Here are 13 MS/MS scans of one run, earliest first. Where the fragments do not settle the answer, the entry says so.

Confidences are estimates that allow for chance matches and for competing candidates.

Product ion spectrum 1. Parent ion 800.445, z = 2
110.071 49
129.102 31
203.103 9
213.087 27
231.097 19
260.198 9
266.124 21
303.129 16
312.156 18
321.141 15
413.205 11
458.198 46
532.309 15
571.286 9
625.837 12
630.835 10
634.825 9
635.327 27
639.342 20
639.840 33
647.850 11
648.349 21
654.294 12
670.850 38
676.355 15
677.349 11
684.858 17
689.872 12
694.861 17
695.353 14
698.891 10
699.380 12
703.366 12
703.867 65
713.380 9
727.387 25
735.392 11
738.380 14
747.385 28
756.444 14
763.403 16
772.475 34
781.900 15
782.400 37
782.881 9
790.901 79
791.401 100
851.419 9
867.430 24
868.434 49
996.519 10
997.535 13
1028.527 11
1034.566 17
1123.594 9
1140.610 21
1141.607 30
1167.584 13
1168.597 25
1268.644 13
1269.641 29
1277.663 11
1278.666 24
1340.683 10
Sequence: VRQGATLQENKDIK
Match probability: 60%
Peak identities: y2 260.198; b12 1340.683; b12 2+ 670.850; b13 2+ 727.387; y1-H2O 129.102; y10-H2O 1141.607
Further peaks fit a co-eluting peptide: ETVTGNKPAQIHQSS/2 at m/z 798.90, with b2 231.097; y3 321.141; y4 458.198; y5 571.286; y8 867.430

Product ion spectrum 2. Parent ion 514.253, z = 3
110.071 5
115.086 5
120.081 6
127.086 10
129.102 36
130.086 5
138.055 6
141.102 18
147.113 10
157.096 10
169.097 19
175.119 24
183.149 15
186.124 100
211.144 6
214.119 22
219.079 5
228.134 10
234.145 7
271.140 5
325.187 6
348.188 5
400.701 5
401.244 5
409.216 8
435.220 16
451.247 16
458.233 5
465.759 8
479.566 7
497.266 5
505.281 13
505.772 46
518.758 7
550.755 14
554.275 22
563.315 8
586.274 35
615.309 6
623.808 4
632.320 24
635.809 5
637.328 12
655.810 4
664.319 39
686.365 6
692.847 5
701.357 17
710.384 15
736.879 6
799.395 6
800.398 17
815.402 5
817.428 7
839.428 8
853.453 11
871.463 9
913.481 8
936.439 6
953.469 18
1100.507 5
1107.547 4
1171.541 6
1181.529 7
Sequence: NVGVAM(+15.99)NEFKSNSK
Match probability: 99%
Modifications: oxidation on M6
Calculated monoisotopic mass: 1539.7351 Da
Share of listed intensity explained: 56%
Residues whose order the peaks leave open: N1-V2
Peak identities: y1 147.113; y2 234.145; y3 348.188; y4 435.220; y5 563.315; y6 710.384; y7 839.428; y8 953.469; y9 1100.507; y9 2+ 550.755; y10 1171.541; y10 2+ 586.274; y11 2+ 635.809; y12 2+ 664.319; b2 214.119; b3 271.140; y1-H2O 129.102; y1-NH3 130.086; y8-NH3 936.439; y9-CH4SO 2+ 518.758; y10-CH4SO 1107.547; y10-CH4SO 2+ 554.275; y12-CH4SO 2+ 632.320; y12-NH3 2+ 655.810; a2 186.124; int(VG) 157.096; int(AM(+15.99)) 219.079; int(GVA) 228.134; imm. F 120.081

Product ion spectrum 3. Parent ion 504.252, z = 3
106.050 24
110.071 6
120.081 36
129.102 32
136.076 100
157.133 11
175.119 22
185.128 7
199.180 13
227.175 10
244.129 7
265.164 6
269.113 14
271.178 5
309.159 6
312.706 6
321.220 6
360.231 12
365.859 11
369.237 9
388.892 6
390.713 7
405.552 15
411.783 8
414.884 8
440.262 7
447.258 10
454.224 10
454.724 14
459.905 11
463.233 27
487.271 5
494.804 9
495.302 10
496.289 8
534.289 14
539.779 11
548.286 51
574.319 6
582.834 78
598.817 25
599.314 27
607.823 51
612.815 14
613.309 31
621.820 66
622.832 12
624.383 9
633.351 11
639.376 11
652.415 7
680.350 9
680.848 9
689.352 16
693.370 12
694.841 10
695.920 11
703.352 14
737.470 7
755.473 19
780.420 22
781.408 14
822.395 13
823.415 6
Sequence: RRDREPDIGFYS
Match probability: 90%
Modifications: none
Calculated monoisotopic mass: 1509.7324 Da
Share of listed intensity explained: 38%
Residues whose order the peaks leave open: R1-D7, I8-G9
Peak identities: y1 106.050; y2 269.113; b7 2+ 463.233; b9 2+ 548.286; b10 2+ 621.820; b11 2+ 703.352; b7-H2O 2+ 454.224; b7-NH3 2+ 454.724; b10-H2O 2+ 612.815; b10-NH3 2+ 613.309; b11-NH3 2+ 694.841; imm. F 120.081; imm. Y 136.076

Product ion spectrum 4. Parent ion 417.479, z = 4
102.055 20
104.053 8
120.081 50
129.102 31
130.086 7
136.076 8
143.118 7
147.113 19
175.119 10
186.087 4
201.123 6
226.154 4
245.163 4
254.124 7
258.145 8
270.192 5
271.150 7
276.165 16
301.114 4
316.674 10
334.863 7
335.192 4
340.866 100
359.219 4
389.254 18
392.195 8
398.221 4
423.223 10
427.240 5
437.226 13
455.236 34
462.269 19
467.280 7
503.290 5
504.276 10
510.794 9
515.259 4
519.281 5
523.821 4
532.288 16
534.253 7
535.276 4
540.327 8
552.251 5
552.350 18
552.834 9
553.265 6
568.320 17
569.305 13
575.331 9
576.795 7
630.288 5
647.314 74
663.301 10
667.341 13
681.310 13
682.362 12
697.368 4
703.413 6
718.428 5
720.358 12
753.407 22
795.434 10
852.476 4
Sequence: RLFDDPKKYDLTR
Match probability: 99%
Modifications: none
Calculated monoisotopic mass: 1665.8839 Da
Share of listed intensity explained: 46%
Residues whose order the peaks leave open: R1-L2, F3-D4
Peak identities: y1 175.119; y2 276.165; y3 389.254; y4 504.276; y5 667.341; y6 795.434; y6 2+ 398.221; y7 2+ 462.269; y8 2+ 510.794; y8 3+ 340.866; b2 270.192; b4 532.288; b5 647.314; b4-NH3 515.259; b5-NH3 630.288; int(PK) 226.154; imm. F 120.081; imm. Y 136.076
Further peaks fit a co-eluting peptide: NRPSLEEFEK/3 at m/z 416.88, with y1 147.113; b2 271.150; y3 423.223; b4 455.236; b5 568.320; y5 681.310

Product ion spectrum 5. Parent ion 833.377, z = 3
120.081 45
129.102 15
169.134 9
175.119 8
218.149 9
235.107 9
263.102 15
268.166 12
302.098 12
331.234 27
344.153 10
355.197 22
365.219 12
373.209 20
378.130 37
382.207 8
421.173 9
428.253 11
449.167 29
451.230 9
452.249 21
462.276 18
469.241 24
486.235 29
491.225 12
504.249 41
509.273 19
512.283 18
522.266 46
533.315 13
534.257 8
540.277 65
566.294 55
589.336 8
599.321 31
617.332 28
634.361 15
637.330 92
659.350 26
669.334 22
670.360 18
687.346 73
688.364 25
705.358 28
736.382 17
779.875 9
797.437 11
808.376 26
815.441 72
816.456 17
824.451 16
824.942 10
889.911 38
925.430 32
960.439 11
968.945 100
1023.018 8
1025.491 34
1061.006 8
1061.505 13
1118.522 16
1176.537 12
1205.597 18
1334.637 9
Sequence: FDDALSAYGSHEGAASNKEEMLR
Match probability: 80%
Other candidates: FDDALSAYGSHEGAAANKEEM(+15.99)LR (prob. 10%)
More than one peptide fits the precursor and some of the fragments.
Peak identities under the best match: y1 175.119; y11 1205.597; y12 1334.637; y14 2+ 779.875; y15 2+ 808.376; y16 2+ 889.911; y17 2+ 925.430; y18 2+ 968.945; y19 2+ 1025.491; y20 2+ 1061.006; y21 2+ 1118.522; b2 263.102; b3 378.130; b4 449.167; y7-H2O 2+ 451.230; y18-NH3 2+ 960.439; a2 235.107; a4 421.173; int(DDA) 302.098; imm. F 120.081; y20 2+ isotope 1061.505

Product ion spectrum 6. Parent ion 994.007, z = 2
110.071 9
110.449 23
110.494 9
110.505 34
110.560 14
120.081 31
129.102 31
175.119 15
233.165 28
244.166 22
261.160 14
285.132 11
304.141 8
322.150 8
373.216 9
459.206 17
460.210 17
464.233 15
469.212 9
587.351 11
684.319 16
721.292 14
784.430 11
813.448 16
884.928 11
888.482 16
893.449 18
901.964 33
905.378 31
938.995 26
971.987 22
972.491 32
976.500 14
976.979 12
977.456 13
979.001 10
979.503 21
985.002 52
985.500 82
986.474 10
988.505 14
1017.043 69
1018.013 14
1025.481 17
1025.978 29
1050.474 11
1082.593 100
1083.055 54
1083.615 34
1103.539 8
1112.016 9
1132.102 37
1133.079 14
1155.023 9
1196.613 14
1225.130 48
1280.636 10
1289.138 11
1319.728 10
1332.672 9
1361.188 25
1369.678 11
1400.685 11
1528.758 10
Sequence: SPHFTGYDLRPELTPTR
Match probability: 99%
Modifications: none
Calculated monoisotopic mass: 1985.9959 Da
Share of listed intensity explained: 24%
Residues whose order the peaks leave open: S1-P2, T5-D8, L9-R10, P11-E12, L13-T14, P15-T16
Peak identities: y1 175.119; y3 373.216; y5 587.351; y7 813.448; y15 2+ 901.964; b3 322.150; b4 469.212; b8 905.378; y15-NH3 2+ 893.449; b3-H2O 304.141; prec-H2O 2+ 985.002; prec-NH3 2+ 985.500; imm. H 110.071; imm. F 120.081

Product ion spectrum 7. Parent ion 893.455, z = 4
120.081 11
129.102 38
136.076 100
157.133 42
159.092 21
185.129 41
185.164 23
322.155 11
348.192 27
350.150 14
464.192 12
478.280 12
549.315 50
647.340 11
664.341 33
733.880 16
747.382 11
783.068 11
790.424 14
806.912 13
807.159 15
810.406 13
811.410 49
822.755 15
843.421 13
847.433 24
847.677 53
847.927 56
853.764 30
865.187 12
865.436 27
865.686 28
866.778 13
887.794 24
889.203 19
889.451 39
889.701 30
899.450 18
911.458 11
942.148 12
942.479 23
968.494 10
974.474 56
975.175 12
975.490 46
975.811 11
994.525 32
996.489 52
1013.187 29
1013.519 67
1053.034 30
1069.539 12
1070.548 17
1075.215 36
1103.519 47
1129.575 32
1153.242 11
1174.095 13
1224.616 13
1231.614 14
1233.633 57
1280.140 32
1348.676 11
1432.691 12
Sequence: LAYWNVKHPDNKIGNFQLSNKEYFDAFVGR
Match probability: 99%
Modifications: none
Calculated monoisotopic mass: 3569.7844 Da
Share of listed intensity explained: 72%
Residues whose order the peaks leave open: P9-D10, N11-K12, G14-Q17, S19-N20, F27-R30
Peak identities: y4 478.280; y5 549.315; y6 664.341; y7 811.410; y8 974.474; y9 1103.519; y10 1231.614; y12 1432.691; y17 2+ 996.489; y18 2+ 1053.034; y20 2+ 1174.095; y20 3+ 783.068; y22 2+ 1280.140; y22 3+ 853.764; y23 2+ 1348.676; y23 3+ 899.450; y24 3+ 942.148; y25 3+ 975.175; y26 3+ 1013.187; y27 3+ 1075.215; y28 3+ 1129.575; y29 3+ 1153.242; y29 4+ 865.187; b2 185.129; b3 348.192; b6 747.382; b10 1224.616; b12 2+ 733.880; b13 2+ 790.424; b17 2+ 1013.519; b8-H2O 994.525; a2 157.133; prec-NH3 4+ 889.203; int(YW-CO) 322.155; int(YW) 350.150; int(YWN) 464.192; imm. F 120.081; imm. Y 136.076; imm. W 159.092; y29 4+ isotope 865.436; y29 4+ 2nd isotope 865.686; prec-NH3 4+ isotope 889.451; prec-NH3 4+ 2nd isotope 889.701; y24 3+ isotope 942.479

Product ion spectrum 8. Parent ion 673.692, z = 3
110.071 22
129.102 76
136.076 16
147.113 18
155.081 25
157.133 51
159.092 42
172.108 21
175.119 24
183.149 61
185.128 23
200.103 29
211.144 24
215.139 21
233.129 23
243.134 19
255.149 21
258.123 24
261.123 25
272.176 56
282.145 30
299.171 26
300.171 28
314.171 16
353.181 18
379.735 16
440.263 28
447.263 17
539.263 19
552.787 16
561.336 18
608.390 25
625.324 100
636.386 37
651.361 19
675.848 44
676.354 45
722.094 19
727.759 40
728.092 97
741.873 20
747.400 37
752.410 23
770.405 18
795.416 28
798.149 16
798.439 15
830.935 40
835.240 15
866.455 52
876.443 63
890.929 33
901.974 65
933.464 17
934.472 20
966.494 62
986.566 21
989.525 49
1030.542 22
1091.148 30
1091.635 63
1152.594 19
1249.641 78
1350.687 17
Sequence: QAVAWLTPYIEADSKGAAK
Match probability: 99%
Modifications: none
Calculated monoisotopic mass: 2018.0473 Da
Share of listed intensity explained: 43%
Residues whose order the peaks leave open: Q1-A2, A4-L6, A12-D13, S14-A18
Peak identities: y1 147.113; y6 561.336; y8 747.400; y9 876.443; y10 989.525; y11 1152.594; y12 1249.641; y12 2+ 625.324; y13 1350.687; y13 2+ 675.848; b2 200.103; b3 299.171; b9 1030.542; y1-H2O 129.102; y17-NH3 2+ 901.974; b3-NH3 282.145; b4-NH3 353.181; b5-NH3 539.263; b6-H2O 651.361; b7-H2O 752.410; a2 172.108; int(IEA) 314.171; imm. Y 136.076; imm. W 159.092; y13 2+ isotope 676.354

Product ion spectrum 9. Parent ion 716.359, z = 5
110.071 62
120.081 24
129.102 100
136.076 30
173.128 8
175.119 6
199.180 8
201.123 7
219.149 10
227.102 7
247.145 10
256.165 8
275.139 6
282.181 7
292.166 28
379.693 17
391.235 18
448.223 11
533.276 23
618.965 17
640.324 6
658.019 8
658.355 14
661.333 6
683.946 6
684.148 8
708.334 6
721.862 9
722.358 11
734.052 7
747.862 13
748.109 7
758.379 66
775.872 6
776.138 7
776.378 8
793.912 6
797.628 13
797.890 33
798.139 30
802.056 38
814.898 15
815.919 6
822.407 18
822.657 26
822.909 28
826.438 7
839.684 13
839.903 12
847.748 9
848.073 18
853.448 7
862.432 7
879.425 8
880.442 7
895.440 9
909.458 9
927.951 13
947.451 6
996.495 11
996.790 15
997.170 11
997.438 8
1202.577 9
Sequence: YKVSLFDALHPLSDHPEWYVDGLHPTEQGAR
Match probability: 99%
Modifications: none
Calculated monoisotopic mass: 3576.7426 Da
Share of listed intensity explained: 49%
Residues whose order the peaks leave open: Y1-K2, S4-F6, A8-L9, P11-D14, V20-D21, G22-L23, T26-A30
Peak identities: y1 175.119; y6 661.333; y7 758.379; y7 2+ 379.693; y8 895.440; y8 2+ 448.223; y10 2+ 533.276; y12 2+ 640.324; y13 2+ 721.862; y14 2+ 814.898; y15 2+ 879.425; y16 2+ 927.951; y16 3+ 618.965; y21 2+ 1202.577; y21 3+ 802.056; y22 3+ 847.748; y25 3+ 947.451; b2 292.166; b3 391.235; b7 853.448; b14 2+ 793.912; b15 2+ 862.432; b2-NH3 275.139; int(SL-CO) 173.128; int(SL) 201.123; int(PE) 227.102; imm. H 110.071; imm. F 120.081; imm. Y 136.076; y13 2+ isotope 722.358

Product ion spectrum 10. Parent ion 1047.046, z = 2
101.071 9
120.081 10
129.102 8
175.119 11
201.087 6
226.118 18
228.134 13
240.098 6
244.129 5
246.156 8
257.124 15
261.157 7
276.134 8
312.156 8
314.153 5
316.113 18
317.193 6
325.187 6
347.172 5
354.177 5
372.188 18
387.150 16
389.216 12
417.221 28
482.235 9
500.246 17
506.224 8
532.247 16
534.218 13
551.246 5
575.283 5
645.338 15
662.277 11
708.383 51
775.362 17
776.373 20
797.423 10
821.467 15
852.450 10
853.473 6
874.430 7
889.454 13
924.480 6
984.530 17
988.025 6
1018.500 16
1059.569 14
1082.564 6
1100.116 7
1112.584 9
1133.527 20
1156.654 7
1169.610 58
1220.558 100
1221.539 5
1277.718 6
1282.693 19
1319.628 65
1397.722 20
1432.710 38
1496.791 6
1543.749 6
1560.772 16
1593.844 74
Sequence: GSVQQPVDIGQYLPFFAAR
Match probability: 99%
Modifications: none
Calculated monoisotopic mass: 2092.0742 Da
Share of listed intensity explained: 42%
Residues whose order the peaks leave open: G1-V3, P14-F16
Peak identities: y1 175.119; y2 246.156; y3 317.193; y6 708.383; y7 821.467; y8 984.530; y9 1112.584; y10 1169.610; y11 1282.693; y12 1397.722; y13 1496.791; y14 1593.844; y14 2+ 797.423; b3 244.129; b4 372.188; b5 500.246; b9 924.480; y15-H2O 2+ 852.450; b3-H2O 226.118; b4-H2O 354.177; b5-H2O 482.235; int(PVD) 312.156; int(QPV) 325.187; imm. Q 101.071; imm. F 120.081
Further peaks fit a co-eluting peptide: AEDAFQLVSDELMLDGNAR/2 at m/z 1047.49, with b2 201.087; b3 316.113; b4 387.150; y4 417.221; y5 532.247; b5 534.218; b6 662.277; b7 775.362; y7 776.373; b8 874.430; y8 889.454; y9 1018.500; y10 1133.527; y11 1220.558; y12 1319.628; y13 1432.710; y14 1560.772

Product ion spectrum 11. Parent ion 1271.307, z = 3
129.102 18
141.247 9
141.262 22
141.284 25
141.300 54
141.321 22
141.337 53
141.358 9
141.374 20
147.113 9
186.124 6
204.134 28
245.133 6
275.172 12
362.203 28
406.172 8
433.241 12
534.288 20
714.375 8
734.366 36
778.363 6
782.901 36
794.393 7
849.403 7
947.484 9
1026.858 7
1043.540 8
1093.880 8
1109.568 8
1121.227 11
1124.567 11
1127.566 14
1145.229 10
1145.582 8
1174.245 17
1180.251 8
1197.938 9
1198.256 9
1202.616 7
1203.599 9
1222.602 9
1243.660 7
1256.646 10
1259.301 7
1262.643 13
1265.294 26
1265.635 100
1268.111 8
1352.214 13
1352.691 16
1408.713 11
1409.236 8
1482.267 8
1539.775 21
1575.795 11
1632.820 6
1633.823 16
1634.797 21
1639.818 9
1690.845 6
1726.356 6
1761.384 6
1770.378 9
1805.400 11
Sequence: ATTVKEVLNREEASFNETLDRGLELFDAETASAGK
Match probability: 90%
Modifications: none
Calculated monoisotopic mass: 3810.8912 Da
Share of listed intensity explained: 45%
Residues whose order the peaks leave open: A1-E17, T18-D20, G22-E24, L25-F26, A28-E29
Peak identities: y1 147.113; y2 204.134; y3 275.172; y4 362.203; y5 433.241; y6 534.288; y8 734.366; y9 849.403; y11 1109.568; y14 1408.713; y15 2+ 782.901; y18 2+ 947.484; b20 2+ 1124.567; b21 2+ 1202.616; b26 2+ 1482.267; b27 2+ 1539.775; b29 2+ 1639.818; y1-H2O 129.102; y2-H2O 186.124; y32-NH3 2+ 1761.384; b22-NH3 2+ 1222.602; prec-H2O 3+ 1265.294; prec-NH3 3+ 1265.635

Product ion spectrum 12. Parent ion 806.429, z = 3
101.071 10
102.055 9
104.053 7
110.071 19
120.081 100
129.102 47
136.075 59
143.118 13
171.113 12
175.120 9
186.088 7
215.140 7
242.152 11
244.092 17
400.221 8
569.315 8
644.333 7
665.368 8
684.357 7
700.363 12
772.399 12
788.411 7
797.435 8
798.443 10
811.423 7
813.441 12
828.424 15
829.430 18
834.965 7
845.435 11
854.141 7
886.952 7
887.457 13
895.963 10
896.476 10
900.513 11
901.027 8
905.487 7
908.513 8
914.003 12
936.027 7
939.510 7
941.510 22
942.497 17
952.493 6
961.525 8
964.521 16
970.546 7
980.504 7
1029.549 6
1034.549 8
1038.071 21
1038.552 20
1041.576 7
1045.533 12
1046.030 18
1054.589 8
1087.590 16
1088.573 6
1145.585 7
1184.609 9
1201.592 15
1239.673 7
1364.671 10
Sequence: DQVFTGLLETIVDRQADVLER
Match probability: 90%
Modifications: none
Calculated monoisotopic mass: 2416.2598 Da
Share of listed intensity explained: 30%
Residues whose order the peaks leave open: D1-Q2, G6-L8, E9-E20
Peak identities: y1 175.120; y13 2+ 772.399; y16 2+ 914.003; y17 2+ 964.521; y18 2+ 1038.071; y19 2+ 1087.590; b2 244.092; y3-NH3 400.221; y6-H2O 684.357; y16-NH3 2+ 905.487; y18-NH3 2+ 1029.549; imm. Q 101.071; imm. E 102.055; imm. F 120.081

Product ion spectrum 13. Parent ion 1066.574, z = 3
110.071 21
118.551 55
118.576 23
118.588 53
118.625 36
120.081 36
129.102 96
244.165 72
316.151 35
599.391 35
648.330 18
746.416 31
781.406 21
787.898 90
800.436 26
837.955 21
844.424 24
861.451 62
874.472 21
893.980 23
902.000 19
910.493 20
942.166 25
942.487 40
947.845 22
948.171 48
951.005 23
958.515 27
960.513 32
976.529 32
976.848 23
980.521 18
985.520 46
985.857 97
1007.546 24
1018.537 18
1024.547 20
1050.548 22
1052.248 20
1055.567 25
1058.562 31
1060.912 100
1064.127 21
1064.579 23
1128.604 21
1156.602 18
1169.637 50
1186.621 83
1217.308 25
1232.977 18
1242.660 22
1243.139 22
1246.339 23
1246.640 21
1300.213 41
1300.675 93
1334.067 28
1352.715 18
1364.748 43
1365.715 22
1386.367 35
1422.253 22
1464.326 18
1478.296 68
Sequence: LTFRLDDSAQRGVDLVNLLEDIDKNLPK
Match probability: 90%
Modifications: none
Calculated monoisotopic mass: 3196.7092 Da
Share of listed intensity explained: 32%
Residues whose order the peaks leave open: L1-D6, S8-D14, L15-V16, L19-E20, D21-I22, K24-L26, P27-K28
Peak identities: y2 244.165; y5 599.391; b6 746.416; b7 861.451; b14 2+ 787.898; b16 2+ 893.980; b17 2+ 951.005; b18 2+ 1007.546; b20 2+ 1128.604; b22 2+ 1242.660; y1-H2O 129.102; b7-NH3 844.424; b17-NH3 2+ 942.487; b19-NH3 2+ 1055.567; prec-NH3 3+ 1060.912; imm. F 120.081

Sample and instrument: The sample is from Akkermansia muciniphila ATCC BAA-835. Recorded for this sample: strain: MucT (ATCC BAA-835); material: cells; medium: basal medium; treatment: vehicle control; time: 21 h. The proteins had been digested by trypsin. Run on Orbitrap Exploris 480, fragmented with HCD.